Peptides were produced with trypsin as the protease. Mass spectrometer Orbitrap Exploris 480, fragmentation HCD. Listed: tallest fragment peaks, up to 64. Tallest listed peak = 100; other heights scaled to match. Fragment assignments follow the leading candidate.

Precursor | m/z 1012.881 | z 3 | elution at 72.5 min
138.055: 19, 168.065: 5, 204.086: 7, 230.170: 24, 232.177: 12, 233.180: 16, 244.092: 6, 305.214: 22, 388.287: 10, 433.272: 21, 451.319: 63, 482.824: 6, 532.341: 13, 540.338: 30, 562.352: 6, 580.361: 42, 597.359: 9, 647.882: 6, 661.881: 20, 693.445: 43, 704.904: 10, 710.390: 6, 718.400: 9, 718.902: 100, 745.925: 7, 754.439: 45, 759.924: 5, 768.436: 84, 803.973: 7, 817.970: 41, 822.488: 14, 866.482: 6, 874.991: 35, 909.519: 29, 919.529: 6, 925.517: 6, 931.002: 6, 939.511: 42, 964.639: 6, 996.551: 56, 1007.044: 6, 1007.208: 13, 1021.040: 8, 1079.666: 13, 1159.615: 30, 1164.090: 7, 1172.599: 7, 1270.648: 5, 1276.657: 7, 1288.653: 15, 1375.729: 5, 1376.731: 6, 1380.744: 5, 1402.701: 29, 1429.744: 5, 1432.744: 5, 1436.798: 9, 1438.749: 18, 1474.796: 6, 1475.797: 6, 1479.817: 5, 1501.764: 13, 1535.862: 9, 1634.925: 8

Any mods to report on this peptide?
Yes, modified as follows: a TMTpro tag on the N-terminus, a TMTpro tag on K3 and a TMTpro tag on K18.

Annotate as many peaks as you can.
y1 at 451.32, y2 at 580.36, y3 at 693.45, y4 at 822.49, y5 at 909.52, y6 at 996.55, y7 at 1159.62, y8 at 1288.65, y9 at 1402.70, y10 at 1501.76, b1 at 433.27, b2 at 532.34, b3 at 964.64, b3++ at 482.82, b4 at 1079.67, b4++ at 540.34, b5++ at 597.36, b6++ at 661.88, b7 at 1436.80, b7++ at 718.90, b8 at 1535.86, b8++ at 768.44, b9 at 1634.93, b9++ at 817.97, b10++ at 874.99, b11++ at 939.51, b12++ at 1021.04, b15++ at 1172.60, y2-H2O at 562.35, y8-H2O at 1270.65, b7-NH3++ at 710.39, b8-NH3++ at 759.92, b10-NH3++ at 866.48, b11-NH3++ at 931.00, b15-NH3++ at 1164.09, p-NH3+++ at 1007.21, internal-NE at 244.09, tag ion at 305.21

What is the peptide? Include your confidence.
{"[TMTpro]-QVK[TMTpro]DNENVVNEYSSELEK[TMTpro]": "99%"}

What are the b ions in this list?
b1, b2, b3, b4, b5, b6, b7, b8, b9, b10, b11, b12 and b15.